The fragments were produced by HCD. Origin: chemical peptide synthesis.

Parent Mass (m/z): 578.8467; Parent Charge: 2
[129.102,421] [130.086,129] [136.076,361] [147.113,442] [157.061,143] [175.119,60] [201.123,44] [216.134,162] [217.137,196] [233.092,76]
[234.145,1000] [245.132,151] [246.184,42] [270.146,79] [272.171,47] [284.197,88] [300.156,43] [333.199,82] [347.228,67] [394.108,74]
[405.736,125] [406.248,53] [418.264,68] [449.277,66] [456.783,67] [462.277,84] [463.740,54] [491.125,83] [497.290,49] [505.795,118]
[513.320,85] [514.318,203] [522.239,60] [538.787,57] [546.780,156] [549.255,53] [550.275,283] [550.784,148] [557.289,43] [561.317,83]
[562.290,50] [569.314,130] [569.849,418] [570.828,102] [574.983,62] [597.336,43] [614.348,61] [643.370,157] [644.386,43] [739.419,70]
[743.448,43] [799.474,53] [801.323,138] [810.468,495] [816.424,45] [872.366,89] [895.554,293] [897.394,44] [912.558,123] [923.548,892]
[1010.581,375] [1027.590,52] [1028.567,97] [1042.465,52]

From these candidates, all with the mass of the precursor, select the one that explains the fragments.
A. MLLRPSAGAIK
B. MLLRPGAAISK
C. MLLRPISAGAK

B fits best. b and y ions matched: 10 for A, 18 for B and 11 for C.

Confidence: 99%
Annotation: 234.15 [y2], 923.55 [b9], 810.47 [b8], 147.11 [y1], 129.10 [y1-H2O], 569.85 [prec-H2O++], 1010.58 [b10], 895.55 [a9], 514.32 [b4], 217.14 [a2], 216.13 [y2-H2O], 643.37 [y7], 245.13 [b2], 130.09 [y1-NH3], 405.74 [b8++], 912.56 [y9], 505.80 [b10++], 513.32 [y10++], 462.28 [b9++], 739.42 [b7], 418.26 [y4], 347.23 [y3], 456.78 [y9++], 799.47 [y8], 497.29 [b4-NH3], 201.12 [int. IS]